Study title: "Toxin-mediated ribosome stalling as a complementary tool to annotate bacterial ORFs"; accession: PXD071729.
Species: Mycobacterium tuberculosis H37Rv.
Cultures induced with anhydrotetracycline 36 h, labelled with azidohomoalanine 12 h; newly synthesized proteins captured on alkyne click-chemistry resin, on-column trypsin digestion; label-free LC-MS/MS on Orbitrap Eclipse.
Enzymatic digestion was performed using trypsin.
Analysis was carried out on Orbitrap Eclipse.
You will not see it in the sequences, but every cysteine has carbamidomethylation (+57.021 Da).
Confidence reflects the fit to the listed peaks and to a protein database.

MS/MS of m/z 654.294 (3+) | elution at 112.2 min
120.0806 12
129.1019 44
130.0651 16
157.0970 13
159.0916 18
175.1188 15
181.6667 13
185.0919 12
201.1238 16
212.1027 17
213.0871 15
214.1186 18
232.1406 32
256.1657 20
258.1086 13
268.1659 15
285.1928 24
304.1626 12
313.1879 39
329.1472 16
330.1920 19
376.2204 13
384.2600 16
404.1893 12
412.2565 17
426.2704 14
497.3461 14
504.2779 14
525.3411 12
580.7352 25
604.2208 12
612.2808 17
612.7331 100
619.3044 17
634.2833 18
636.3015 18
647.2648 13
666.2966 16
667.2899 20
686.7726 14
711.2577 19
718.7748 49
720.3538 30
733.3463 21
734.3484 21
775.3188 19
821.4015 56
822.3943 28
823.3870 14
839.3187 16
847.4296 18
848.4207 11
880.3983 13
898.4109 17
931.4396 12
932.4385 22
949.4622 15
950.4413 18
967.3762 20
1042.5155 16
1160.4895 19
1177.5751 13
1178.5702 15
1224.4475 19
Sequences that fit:
1. GVGVVIPDPCQQCM(ox)GDGR (very strong)
PTMs: oxidation on M14
Monoisotopic mass: 1959.8601 Da
Protein's organism: Mycobacterium tuberculosis
Order not shown by the fragments: G1-V2, P7-D8, P9-C10, C13-M14, G15-D16
Peaks accounted for: a2 129.1019, b2 157.0970, y1 175.1188, b3 214.1186, y2 232.1406, int(VGV) 256.1657, a4 285.1928, b4 313.1879, a5 384.2600, y4 404.1893, b5 412.2565, a6 497.3461, b6 525.3411, y10-CH4SO 2+ 580.7352, y10-NH3 2+ 604.2208, y10 2+ 612.7331, y12-CH4SO 2+ 686.7726, y6 711.2577, y12 2+ 718.7748, y13 2+ 775.3188, y7 839.3187, y8 967.3762, y10 1224.4475